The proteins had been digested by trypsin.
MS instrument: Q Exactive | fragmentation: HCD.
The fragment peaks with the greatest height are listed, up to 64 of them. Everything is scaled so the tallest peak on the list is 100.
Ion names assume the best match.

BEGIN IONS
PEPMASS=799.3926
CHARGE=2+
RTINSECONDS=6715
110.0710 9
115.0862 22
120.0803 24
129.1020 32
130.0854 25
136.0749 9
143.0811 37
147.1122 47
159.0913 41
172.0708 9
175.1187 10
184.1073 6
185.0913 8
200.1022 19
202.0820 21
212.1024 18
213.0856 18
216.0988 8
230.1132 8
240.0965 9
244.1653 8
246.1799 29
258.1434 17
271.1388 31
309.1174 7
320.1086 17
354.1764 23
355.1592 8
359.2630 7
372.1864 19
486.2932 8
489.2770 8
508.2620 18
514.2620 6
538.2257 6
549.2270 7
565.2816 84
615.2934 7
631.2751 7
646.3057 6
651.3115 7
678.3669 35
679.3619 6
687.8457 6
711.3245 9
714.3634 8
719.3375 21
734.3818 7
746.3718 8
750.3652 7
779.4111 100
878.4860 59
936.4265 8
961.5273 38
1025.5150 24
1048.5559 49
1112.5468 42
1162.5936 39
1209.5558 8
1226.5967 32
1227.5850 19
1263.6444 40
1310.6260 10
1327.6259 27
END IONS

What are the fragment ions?
147.1122 y1, 246.1799 y2, 359.2630 y3, 508.2620 y4, 565.2816 y5, 678.3669 y6, 779.4111 y7, 878.4860 y8, 1025.5150 y9, 1112.5468 y10, 1226.5967 y11, 1327.6259 y12, 143.0811 b2, 271.1388 b3, 372.1864 b4, 129.1020 y1-H2O, 130.0854 y1-NH3, 1048.5559 y10-CH4SO, 1162.5936 y11-CH4SO, 1209.5558 y11-NH3, 1263.6444 y12-CH4SO, 354.1764 b4-H2O, 355.1592 b4-NH3, 115.0862 a2, 200.1022 internal AQ, 202.0820 internal NS, 212.1024 internal QT-H2O, 216.0988 internal TN, 230.1132 internal QT, 320.1086 internal LGC[+45.9877]

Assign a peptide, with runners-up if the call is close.
#1 AAQTNSM[+15.9949]VTLGC[+45.9877]LVK [almost certain]

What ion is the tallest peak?
Peak at m/z 779.4111, assigned y7: the last 7 residues (TLGCLVK), charge 1+.

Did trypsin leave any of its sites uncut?
None present.

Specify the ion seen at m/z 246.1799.
m/z 246.1799 represents y2, namely the last 2 residues (VK), charge 1+.